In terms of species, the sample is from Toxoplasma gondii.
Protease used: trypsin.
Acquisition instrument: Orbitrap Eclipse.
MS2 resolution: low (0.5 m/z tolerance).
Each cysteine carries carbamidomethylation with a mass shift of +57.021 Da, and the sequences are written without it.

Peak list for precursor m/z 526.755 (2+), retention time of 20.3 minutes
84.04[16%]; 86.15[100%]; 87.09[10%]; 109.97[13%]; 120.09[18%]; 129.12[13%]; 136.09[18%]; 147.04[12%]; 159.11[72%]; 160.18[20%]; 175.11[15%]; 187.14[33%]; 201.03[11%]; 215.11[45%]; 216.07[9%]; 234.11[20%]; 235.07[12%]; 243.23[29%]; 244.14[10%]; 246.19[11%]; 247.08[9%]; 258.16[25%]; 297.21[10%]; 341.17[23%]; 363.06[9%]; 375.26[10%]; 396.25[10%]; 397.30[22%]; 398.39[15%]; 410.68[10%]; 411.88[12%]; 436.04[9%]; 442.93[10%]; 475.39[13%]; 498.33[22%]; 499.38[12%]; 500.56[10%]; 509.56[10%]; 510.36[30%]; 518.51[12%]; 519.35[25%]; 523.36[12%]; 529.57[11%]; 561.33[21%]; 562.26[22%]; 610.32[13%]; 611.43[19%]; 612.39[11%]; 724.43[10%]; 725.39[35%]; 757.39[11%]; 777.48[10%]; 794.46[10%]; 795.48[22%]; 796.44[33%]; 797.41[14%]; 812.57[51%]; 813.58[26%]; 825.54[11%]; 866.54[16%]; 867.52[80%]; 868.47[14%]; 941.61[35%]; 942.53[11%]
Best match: SVAAYADEAR
Certainty: 99%
Calculated monoisotopic mass: 1051.4934 Da
Explained intensity: 20%
Bond coverage: 7 of 9
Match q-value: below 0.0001
From protein: Uncharacterized protein (TGME49_201270, S8GP32)
Taxon: Toxoplasma gondii
Residues whose order the peaks leave open: S1-V2, A6-D7
Identified fragments:
175.11 → y1
246.19 → y2
375.26 → y3
561.33 → y5
724.43 → y6
795.48 → y7
866.54 → y8
187.14 → b2
258.16 → b3
159.11 → a2
136.09 → Y immonium